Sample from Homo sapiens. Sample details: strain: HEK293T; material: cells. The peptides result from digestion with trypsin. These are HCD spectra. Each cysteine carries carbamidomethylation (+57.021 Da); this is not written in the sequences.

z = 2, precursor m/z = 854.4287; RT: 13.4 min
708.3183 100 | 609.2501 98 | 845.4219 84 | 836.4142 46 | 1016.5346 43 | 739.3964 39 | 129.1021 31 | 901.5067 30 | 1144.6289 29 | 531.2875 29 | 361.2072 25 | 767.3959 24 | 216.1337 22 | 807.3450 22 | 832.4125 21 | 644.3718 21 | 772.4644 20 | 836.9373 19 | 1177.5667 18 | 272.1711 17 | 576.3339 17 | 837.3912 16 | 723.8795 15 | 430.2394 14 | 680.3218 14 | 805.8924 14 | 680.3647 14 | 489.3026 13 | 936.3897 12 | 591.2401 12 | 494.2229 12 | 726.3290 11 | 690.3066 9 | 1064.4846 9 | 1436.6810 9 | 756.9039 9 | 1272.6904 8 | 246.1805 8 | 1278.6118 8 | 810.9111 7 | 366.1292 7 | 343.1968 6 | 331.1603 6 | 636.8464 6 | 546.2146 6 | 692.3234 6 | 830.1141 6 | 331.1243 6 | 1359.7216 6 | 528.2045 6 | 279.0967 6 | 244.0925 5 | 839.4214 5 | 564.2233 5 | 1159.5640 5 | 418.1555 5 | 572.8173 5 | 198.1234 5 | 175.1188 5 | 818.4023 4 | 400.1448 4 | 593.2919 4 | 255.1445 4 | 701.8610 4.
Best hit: SSSSSQKDEKITGTPR (0.99)
Modified residues: none
Molecular formula: C68H118N22O29
Precursor error: -0.4 ppm
Matched intensity: 45%
From protein: E3 ubiquitin-protein ligase RBBP6 (RBBP6, Q7Z6E9)
Species: Homo sapiens
Order taken from the database: G13-T14
Fragment ions: p-H2O^2+ (845.4219), y9 (1016.5346), y8 (901.5067), y10 (1144.6289), y5 (531.2875), y14^2+ (767.3959), b8 (807.3450), y6 (644.3718), y7 (772.4644), b11 (1177.5667), y2 (272.1711), y13^2+ (723.8795), y4 (430.2394), y12^2+ (680.3647), b9 (936.3897), b10 (1064.4846), b14 (1436.6810), y11 (1272.6904), b12 (1278.6118), y15^2+ (810.9111), y11^2+ (636.8464), b6-H2O (546.2146), b7 (692.3234), b4-H2O (331.1243), y12 (1359.7216), b3-H2O (244.0925), b6 (564.2233), b11-H2O (1159.5640), b5-H2O (418.1555), y10^2+ (572.8173), y1 (175.1188), y2-NH3 (255.1445)